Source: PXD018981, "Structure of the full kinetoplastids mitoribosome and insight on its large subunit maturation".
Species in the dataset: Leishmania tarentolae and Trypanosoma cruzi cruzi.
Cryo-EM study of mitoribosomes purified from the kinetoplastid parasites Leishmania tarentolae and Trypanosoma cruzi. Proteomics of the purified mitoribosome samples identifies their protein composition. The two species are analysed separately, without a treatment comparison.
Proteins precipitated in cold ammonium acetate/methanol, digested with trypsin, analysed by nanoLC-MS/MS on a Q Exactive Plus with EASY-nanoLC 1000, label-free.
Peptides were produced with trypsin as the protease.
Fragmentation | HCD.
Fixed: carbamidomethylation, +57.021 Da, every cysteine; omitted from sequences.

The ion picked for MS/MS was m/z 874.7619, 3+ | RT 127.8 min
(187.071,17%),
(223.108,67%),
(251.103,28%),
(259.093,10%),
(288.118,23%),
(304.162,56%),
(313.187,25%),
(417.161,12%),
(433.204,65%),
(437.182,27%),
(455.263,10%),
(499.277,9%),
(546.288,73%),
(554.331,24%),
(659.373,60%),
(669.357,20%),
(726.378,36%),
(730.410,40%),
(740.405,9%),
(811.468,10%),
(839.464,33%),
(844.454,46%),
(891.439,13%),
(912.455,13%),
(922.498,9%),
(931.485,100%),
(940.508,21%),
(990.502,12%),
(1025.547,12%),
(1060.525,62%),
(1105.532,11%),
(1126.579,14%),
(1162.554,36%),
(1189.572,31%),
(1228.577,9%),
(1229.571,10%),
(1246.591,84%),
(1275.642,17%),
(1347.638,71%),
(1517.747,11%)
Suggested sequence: SYWPSKAAVDGITGEESNALLEER
ID confidence: very strong, 99%
PTMs: none
Formula: C114H176N30O41
Precursor mass error: +1.1 ppm
Explained intensity: 85%
Cleavages seen: 17 of 23
From protein: Enoyl-CoA hydratase/isomerase domain-containing protein (LtaPh_3633800, A0A640KUU3)
Observed mass: 2621.264 Da
Residues whose order the peaks leave open: S1-Y2, P4-A8, E23-R24
Peak assignments:
931.485,y8
1246.591,y11
546.288,y4
1347.638,y12
223.108,a2
433.204,y3
1060.525,y9
659.373,y5
304.162,y2
844.454,y7
730.410,y6
1162.554,b11
1189.572,y10
251.103,b2
437.182,b3
313.187,internal PSK
554.331,internal PSKAAV
288.118,internal TGE
1275.642,b12
187.071,internal GE
891.439,b8
417.161,internal TGEE
990.502,b9
1105.532,b10
1517.747,y14
259.093,internal EE
455.263,internal PSKAA
1229.571,y11-NH3
1228.577,y11-H2O